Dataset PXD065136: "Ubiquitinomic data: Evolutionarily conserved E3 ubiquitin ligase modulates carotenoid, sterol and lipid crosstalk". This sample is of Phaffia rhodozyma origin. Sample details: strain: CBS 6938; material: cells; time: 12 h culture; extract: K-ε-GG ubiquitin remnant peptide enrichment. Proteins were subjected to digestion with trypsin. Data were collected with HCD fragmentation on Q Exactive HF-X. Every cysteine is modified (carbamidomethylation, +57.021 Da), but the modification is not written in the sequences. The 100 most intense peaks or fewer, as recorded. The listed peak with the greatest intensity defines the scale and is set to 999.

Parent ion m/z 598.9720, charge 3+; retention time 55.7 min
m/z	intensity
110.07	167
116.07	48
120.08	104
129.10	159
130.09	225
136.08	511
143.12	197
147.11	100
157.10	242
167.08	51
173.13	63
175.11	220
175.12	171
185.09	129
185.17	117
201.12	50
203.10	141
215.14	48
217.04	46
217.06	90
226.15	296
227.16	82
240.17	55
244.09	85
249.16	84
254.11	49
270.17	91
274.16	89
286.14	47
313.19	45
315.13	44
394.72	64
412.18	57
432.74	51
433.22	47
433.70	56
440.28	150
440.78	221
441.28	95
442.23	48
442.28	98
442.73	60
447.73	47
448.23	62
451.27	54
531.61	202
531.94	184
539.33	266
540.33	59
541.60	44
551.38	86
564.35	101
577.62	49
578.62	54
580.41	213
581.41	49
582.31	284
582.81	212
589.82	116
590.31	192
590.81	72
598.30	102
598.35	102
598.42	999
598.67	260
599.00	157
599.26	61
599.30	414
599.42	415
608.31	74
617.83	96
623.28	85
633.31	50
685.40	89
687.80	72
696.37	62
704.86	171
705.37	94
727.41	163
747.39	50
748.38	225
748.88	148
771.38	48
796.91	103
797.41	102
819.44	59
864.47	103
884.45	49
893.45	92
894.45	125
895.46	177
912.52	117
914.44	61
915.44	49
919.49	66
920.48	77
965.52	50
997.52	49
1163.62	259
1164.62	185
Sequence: TTPSSSAPTTHYLYIR (prob. 99%)
Modifications: none
Theoretical neutral mass: 1793.8948 Da
Error: -0.4 ppm
Share of listed intensity explained: 33%
Bond coverage: 11 of 15
Protein's organism: Phaffia rhodozyma
Measured neutral mass: 1793.894 Da
Specificity: one end was not made by the enzyme
Fragment assignments:
immonium Y	136.08
y9(2+)	582.31
y9	1163.62
y13(2+)	748.38
a2	175.11
y9(2+) isotope	582.81
y14(3+)	531.61
y9 isotope	1164.62
y14(3+) isotope	531.94
y12(2+)	704.86
y1	175.12
immonium H	110.07
y5	727.41
y13(2+) isotope	748.88
b2	203.10
b2-H2O	185.09
y14(2+)	796.91
y6	864.47
y14(2+) isotope	797.41
y4	564.35
y10(2+)	617.83
y12(2+) isotope	705.37
y3	451.27
y6(2+)	432.74
y7	965.52
internal-TPS	286.14